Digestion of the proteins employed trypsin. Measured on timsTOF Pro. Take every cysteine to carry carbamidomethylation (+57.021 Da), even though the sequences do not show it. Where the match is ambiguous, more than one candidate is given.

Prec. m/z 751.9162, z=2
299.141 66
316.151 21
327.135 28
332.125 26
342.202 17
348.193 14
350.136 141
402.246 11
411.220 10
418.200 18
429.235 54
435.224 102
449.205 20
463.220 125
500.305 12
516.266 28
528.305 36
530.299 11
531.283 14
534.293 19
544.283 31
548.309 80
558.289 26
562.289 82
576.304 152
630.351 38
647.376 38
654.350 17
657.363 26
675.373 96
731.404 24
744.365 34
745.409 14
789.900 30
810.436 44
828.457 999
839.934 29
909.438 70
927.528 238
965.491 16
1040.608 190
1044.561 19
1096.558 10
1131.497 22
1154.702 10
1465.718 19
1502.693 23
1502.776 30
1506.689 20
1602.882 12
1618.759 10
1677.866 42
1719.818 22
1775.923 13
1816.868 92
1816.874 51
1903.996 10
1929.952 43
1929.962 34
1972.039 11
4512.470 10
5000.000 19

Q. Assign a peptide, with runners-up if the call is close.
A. FSDILVPTIDNIR (confidence 99%)

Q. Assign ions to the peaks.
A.
ion	m/z
int SDI	316.151
b3-H2O	332.125
int DIL	342.202
b3	350.136
y3	402.246
int SDIL	429.235
a4	435.224
b4	463.220
a5	548.309
b5-H2O	558.289
b5	576.304
y5	630.351
a6	647.376
int PTIDNI	654.350
b6-H2O	657.363
b6	675.373
y6	731.404
y7	828.457
y8	927.528
y9	1040.608

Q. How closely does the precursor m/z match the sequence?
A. The m/z calculates to 751.9143, so the error is +2.5 ppm.